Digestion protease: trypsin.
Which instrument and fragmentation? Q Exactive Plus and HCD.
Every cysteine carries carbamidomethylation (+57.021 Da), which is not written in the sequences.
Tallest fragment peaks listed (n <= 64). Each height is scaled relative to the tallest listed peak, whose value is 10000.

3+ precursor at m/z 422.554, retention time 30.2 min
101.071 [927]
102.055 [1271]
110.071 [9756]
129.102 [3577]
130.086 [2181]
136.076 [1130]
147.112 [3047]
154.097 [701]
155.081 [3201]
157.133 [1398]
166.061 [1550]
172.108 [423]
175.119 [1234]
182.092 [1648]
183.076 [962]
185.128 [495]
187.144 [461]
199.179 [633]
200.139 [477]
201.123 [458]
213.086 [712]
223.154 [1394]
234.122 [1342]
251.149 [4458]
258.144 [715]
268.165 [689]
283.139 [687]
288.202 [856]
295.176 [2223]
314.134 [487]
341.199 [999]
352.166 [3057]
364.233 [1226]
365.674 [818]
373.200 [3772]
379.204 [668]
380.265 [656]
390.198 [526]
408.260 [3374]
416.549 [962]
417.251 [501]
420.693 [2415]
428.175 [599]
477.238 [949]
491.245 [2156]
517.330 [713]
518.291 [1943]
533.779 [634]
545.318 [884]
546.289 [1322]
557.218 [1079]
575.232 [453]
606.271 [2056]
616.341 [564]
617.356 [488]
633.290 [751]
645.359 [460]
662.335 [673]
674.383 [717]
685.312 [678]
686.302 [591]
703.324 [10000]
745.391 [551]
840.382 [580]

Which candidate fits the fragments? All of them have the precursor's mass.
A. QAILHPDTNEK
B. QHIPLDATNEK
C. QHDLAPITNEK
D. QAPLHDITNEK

QAILHPDTNEK, labeled A. Matching b and y ions: 10 for A, 5 for B, 5 for C and 5 for D.

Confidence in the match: confident, 99%
What each peak is:
- 101.071: a1+
- 102.055: immonium E
- 110.071: immonium H
- 129.102: y1-H2O+
- 130.086: y1-NH3+
- 147.112: y1+
- 157.133: AI-CO internal
- 172.108: a2+
- 182.092: b2-H2O+
- 183.076: b2-NH3+
- 185.128: AI internal
- 213.086: PD internal
- 223.154: LH-CO internal
- 251.149: LH internal
- 258.144: y2-H2O+
- 295.176: b3-H2O+
- 314.134: PDT internal
- 352.166: y6++
- 364.233: ILH internal
- 379.204: b7-H2O++
- 390.198: y3+
- 408.260: b4-H2O+
- 416.549: precursor-H2O+++
- 420.693: y7++
- 428.175: PDTN internal
- 477.238: y8++
- 491.245: y4+
- 533.779: y9++
- 545.318: b5-H2O+
- 557.218: PDTNE internal
- 606.271: y5+
- 685.312: y6-H2O+
- 686.302: y6-NH3+
- 703.324: y6+
- 840.382: y7+